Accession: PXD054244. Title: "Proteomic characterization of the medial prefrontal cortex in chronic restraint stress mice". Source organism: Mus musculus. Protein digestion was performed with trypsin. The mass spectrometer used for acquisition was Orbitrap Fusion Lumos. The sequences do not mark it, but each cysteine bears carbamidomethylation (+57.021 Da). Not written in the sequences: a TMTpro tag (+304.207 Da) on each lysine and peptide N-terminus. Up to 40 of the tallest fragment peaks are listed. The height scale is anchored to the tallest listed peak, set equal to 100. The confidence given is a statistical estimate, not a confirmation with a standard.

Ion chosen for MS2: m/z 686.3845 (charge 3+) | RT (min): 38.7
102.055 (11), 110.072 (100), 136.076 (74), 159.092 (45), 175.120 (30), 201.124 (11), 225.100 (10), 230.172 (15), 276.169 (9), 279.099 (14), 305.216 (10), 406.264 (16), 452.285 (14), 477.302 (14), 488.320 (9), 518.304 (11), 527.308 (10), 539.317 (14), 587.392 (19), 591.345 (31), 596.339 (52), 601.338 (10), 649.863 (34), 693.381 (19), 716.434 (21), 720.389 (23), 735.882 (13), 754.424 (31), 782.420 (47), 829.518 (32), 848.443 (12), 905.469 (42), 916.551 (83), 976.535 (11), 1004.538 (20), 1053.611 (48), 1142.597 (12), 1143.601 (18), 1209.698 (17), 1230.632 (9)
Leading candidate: TANEQGVHSLEVLVTR, 0.99
Modifications: only the fixed ones | Formula: C82[13C]7H150N24[15N]2O29 | Monoisotopic mass: 2056.1238 Da | Mass error: +3.8 ppm | Matched intensity: 64% | Bonds covered: 14 of 15 | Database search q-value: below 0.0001 | Protein: Mitochondrial disaggregase (Clpb, Q60649) | Observed mass: 2056.132 Da | Order not shown by the fragments: L13-V14
Explained peaks: 102.055 is imm(E); 110.072 is imm(H); 175.120 is y1; 201.124 is int(SL); 225.100 is int(HS); 276.169 is y2; 305.216 is cleaved tag; 406.264 is b1; 477.302 is b2; 488.320 is y4; 518.304 is y9-H2O²⁺; 527.308 is y9²⁺; 587.392 is y5; 591.345 is b3; 716.434 is y6; 720.389 is b4; 735.882 is b11²⁺; 782.420 is y14-NH3²⁺; 829.518 is y7; 848.443 is b5; 905.469 is b6; 916.551 is y8; 1004.538 is b7; 1053.611 is y9; 1209.698 is y11